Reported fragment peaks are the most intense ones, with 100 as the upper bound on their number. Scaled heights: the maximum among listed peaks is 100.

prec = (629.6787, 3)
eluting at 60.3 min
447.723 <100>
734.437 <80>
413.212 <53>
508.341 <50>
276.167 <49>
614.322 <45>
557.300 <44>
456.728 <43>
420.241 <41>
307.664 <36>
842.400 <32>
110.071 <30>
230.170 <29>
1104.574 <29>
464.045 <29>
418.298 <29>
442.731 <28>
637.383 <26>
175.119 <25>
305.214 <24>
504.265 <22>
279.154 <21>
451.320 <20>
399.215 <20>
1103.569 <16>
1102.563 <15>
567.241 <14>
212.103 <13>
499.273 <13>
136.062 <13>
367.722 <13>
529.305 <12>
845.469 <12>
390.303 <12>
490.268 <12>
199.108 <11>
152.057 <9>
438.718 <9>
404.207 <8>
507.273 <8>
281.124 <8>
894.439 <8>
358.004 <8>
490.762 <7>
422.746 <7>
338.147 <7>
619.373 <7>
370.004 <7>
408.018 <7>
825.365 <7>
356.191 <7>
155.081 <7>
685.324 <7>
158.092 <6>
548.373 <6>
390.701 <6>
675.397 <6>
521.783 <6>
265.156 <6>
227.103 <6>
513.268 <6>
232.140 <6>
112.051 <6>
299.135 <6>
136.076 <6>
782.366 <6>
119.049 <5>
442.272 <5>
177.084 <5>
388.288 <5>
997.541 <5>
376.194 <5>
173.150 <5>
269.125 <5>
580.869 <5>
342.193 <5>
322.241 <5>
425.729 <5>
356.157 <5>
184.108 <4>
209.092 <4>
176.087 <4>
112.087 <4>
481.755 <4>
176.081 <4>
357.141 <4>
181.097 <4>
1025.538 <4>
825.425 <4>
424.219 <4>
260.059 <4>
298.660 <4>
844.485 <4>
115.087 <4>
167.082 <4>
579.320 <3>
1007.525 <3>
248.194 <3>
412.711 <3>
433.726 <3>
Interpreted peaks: y(1) (451.320), y(2) (508.341), y(3) (637.383), y(4) (734.437), y(4)++ (367.722), b(1) (420.241), b(2) (557.300), b(2)++ (279.154), b(3) (614.322), b(3)++ (307.664), b(4)++ (356.191), b(5) (825.425), b(5)++ (413.212), b(6)++ (456.728), b(7) (1025.538), b(7)++ (513.268), y(3)-H2O (619.373), y(5)-H2O (844.485), y(5)-NH3 (845.469), y(5)-H2O++ (422.746), b(3)-H2O++ (298.660), b(5)-H2O++ (404.207), b(6)-H2O (894.439), b(6)-H2O++ (447.723), b(7)-H2O (1007.525), b(7)-H2O++ (504.265), a(2) (529.305), a(7) (997.541), internal GP (155.081), internal PN-CO (184.108), internal PE-CO (199.108), internal PE-H2O (209.092), internal PN (212.103), internal PE (227.103), internal GPN (269.125), internal PNS-H2O (281.124), internal PNS (299.135), internal GPNS (356.157), immonium H (110.071), intact tag (305.214)
Top candidate: [TMTpro]-DHGPNSLQPEGK[TMTpro]
Confidence: 0.99
Error: -0.0 ppm | Bonds covered: 11 of 11 | Residues whose order the peaks leave open: none

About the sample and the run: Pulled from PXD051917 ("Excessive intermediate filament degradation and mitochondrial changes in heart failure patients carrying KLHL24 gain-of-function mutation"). Sample source (organism): Homo sapiens. Digested with trypsin. Instrument: Orbitrap Exploris 480, HCD.